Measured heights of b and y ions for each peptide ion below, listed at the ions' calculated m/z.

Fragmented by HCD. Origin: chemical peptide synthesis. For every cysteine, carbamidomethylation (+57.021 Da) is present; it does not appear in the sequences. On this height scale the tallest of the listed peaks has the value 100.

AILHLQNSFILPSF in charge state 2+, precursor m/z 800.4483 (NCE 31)
350.171=100 <y3>
1137.641=38 <b10>
1250.726=30 <b11>
253.118=24 <y2>
1024.557=23 <b9>
463.255=13 <y4>
435.271=12 <b4>
548.355=12 <b5>
877.489=11 <b8>
676.414=8 <b6>
790.457=6 <b7>
166.086=3 <y1>
512.782=3 <b9^2>

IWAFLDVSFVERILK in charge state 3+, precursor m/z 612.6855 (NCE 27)
768.943=100 <y13^2>
861.983=32 <y14^2>
300.171=22 <b2>
733.424=20 <y12^2>
659.890=10 <y11^2>
147.113=8 <y1>
991.594=7 <y8>
603.348=5 <y10^2>
371.208=4 <b3>
545.835=4 <y9^2>
1205.689=4 <y10>
260.197=3 <y2>
757.493=3 <y6>
904.561=3 <y7>
1090.662=3 <y9>
529.382=2 <y4>
658.425=2 <y5>
373.281=1 <y3>
496.300=1 <y8^2>
732.388=1 <b12^2>
1318.773=1 <y11>

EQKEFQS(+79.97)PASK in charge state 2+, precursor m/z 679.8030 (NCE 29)
402.235=100 <y4>
551.252=49 <y9^2>
844.360=41 <y7>
234.145=40 <y2>
258.108=33 <b2>
973.403=33 <y8>
515.246=30 <b4>
147.113=29 <y1>
1101.498=29 <y9>
569.233=24 <y5>
697.292=12 <y6>
386.203=9 <b3>
615.282=8 <y10^2>

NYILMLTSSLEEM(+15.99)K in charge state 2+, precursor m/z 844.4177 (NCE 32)
391.198=100 <b3>
278.114=68 <b2>
940.429=33 <y8>
1297.638=27 <y11>
1184.554=26 <y10>
1053.513=24 <y9>
504.282=23 <b4>
839.382=21 <y7>
294.148=17 <y2>
552.233=13 <y4>
752.349=11 <y6>
147.113=10 <y1>
423.191=10 <y3>
635.322=10 <b5>
665.317=7 <y5>
1410.722=7 <y12>
748.406=2 <b6>

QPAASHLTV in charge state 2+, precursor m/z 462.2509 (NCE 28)
219.134=100 <y2>
698.383=83 <y7>
118.086=54 <y1>
556.309=54 <y5>
627.346=42 <y6>
403.711=19 <b8^2>
398.222=15 <y8^2>
469.277=15 <y4>
349.695=14 <y7^2>
332.218=8 <y3>
592.284=7 <b6>
110.071=5 <imm(H)>
353.188=3 <b7^2>
705.368=3 <b7>
795.436=3 <y8>
226.119=2 <b2>
806.416=2 <b8>

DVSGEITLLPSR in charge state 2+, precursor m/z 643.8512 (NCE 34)
686.420=100 <y6>
359.204=94 <y3>
175.119=59 <y1>
799.504=51 <y7>
472.288=50 <y4>
215.103=49 <b2>
1072.600=44 <y10>
585.372=35 <y5>
985.568=25 <y9>
488.199=16 <b5>
302.135=12 <b3>
928.546=11 <y8>
359.156=5 <b4>
601.283=5 <b6>
262.151=4 <y2>
702.330=4 <b7>
815.415=3 <b8>

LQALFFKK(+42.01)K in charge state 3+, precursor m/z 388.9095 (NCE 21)
462.289=100 <y7^2>
526.319=52 <y8^2>
370.229=13 <y5^2>
242.150=12 <b2>
739.450=11 <y5>
426.771=8 <y6^2>
592.382=8 <y4>
445.313=4 <y3>
313.187=3 <b3>
852.534=3 <y6>
317.218=2 <y2>
147.113=1 <y1>
296.694=1 <y4^2>

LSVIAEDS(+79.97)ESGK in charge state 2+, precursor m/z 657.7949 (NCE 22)
902.314=100 <y8>
1015.398=63 <y9>
300.192=28 <b3>
831.277=26 <y7>
413.276=21 <b4>
201.123=19 <b2>
557.737=18 <y10^2>
702.234=14 <y6>
1114.466=12 <y10>
613.356=8 <b6>
484.313=7 <b5>
1201.498=7 <y11>
147.113=6 <y1>
587.207=6 <y5>
508.203=4 <y9^2>

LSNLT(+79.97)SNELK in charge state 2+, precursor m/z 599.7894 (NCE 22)
543.247=100 <y9^2>
998.455=83 <y8>
499.731=80 <y8^2>
771.328=64 <y6>
201.123=60 <b2>
1085.487=52 <y9>
590.314=36 <y5>
315.166=34 <b3>
884.412=34 <y7>
260.197=29 <y2>
428.250=22 <b4>
147.113=21 <y1>
939.382=15 <b8>
503.282=14 <y4>
1052.466=9 <b9>
389.239=6 <y3>

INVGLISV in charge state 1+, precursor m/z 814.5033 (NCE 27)
497.308=100 <b5>
610.392=56 <b6>
697.424=25 <b7>
384.224=19 <b4>
228.134=17 <b2>
587.376=13 <y6>
318.202=10 <y3>
488.308=10 <y5>

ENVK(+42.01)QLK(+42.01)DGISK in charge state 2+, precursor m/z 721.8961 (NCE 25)
930.525=100 <y8>
802.467=74 <y7>
689.383=69 <y6>
1100.631=67 <y9>
550.819=51 <y9^2>
234.145=50 <y2>
519.277=50 <y5>
600.353=46 <y10^2>
244.093=32 <b2>
404.250=25 <y4>
343.161=18 <b3>
513.267=17 <b4>
1199.699=16 <y10>
754.409=11 <b6>
147.113=10 <y1>
641.325=10 <b5>
1209.647=9 <b10>
924.515=8 <b7>
347.229=6 <y3>
657.375=6 <y11^2>
1039.542=4 <b8>
1096.563=4 <b9>
520.275=3 <b8^2>
1296.679=3 <b11>
465.766=1 <y8^2>
648.843=1 <b11^2>

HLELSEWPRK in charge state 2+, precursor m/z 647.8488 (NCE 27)
1044.547=100 <y8>
251.150=78 <b2>
915.505=29 <y7>
1157.631=27 <y9>
802.421=20 <y6>
586.346=17 <y4>
380.193=16 <b3>
400.267=12 <y3>
493.277=12 <b4>
579.319=11 <y9^2>
147.113=9 <y1>
574.796=9 <b9^2>
709.352=9 <b6>
895.431=9 <b7>
580.309=5 <b5>

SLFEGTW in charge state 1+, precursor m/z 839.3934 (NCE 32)
201.123=100 <b2>
205.097=84 <y1>
348.192=83 <b3>
306.145=71 <y2>
477.234=15 <b4>
492.209=14 <y4>
534.256=10 <b5>
635.304=10 <b6>